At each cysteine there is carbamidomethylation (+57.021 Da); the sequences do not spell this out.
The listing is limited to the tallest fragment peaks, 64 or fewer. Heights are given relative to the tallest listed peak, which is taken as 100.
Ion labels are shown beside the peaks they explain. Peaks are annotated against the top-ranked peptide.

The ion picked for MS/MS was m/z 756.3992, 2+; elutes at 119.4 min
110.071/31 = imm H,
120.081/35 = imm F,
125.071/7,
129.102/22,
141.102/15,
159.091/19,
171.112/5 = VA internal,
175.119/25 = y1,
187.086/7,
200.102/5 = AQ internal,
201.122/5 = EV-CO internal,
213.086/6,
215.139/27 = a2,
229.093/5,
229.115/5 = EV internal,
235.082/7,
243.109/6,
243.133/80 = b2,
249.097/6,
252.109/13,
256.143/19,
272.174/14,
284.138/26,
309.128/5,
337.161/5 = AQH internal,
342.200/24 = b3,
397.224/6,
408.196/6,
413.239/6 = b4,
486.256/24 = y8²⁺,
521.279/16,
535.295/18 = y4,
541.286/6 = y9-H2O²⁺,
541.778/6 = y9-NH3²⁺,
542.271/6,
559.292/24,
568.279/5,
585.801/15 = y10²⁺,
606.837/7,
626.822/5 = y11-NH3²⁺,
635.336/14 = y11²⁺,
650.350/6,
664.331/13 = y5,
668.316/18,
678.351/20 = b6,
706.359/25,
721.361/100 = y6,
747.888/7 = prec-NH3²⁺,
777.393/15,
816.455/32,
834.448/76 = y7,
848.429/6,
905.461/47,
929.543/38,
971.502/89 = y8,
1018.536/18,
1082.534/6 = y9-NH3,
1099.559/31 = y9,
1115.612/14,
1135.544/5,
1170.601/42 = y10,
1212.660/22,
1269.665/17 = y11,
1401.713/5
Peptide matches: {"LEVAQHLGENFVR": "99%"}
Modifications: none; Precursor error: -3.6 ppm; Explained intensity: 60%; Cleavages seen: 9 of 12; Residues the ladder does not order: L1-E2, N10-V12

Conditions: The sample under study is from Mytilus edulis. The digesting enzyme was trypsin. Recorded on Q Exactive.